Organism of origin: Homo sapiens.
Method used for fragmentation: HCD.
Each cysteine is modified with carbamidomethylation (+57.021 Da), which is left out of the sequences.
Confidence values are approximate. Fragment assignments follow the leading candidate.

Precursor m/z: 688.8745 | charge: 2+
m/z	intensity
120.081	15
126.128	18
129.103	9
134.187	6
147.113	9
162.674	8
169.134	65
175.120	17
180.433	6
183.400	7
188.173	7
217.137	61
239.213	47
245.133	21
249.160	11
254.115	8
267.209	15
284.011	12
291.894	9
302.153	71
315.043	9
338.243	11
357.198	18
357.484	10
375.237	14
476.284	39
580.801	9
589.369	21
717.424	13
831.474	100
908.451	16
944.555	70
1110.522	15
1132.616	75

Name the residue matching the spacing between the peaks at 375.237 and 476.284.
The spacing comes out at 101.047. That corresponds to threonine (T), residue mass 101.048.

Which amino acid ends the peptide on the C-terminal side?
Arginine, i.e. R.

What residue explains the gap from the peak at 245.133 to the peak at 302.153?
The difference is 57.020, which corresponds to glycine (G), residue mass 57.021.

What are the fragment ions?
- 175.12: y1+
- 375.24: y3+
- 476.28: y4+
- 589.37: y5+
- 717.42: y6+
- 831.47: y7+
- 944.56: y8+
- 1132.62: y10+
- 245.13: b2+
- 302.15: b3+
- 217.14: a2+

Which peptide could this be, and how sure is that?
LMGMINQLTSLR
Confidence in the match: 99%

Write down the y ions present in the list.
y1, y3, y4, y5, y6, y7, y8 and y10.

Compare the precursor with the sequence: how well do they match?
m/z calculated: 688.8731. Resulting error: +2.1 ppm.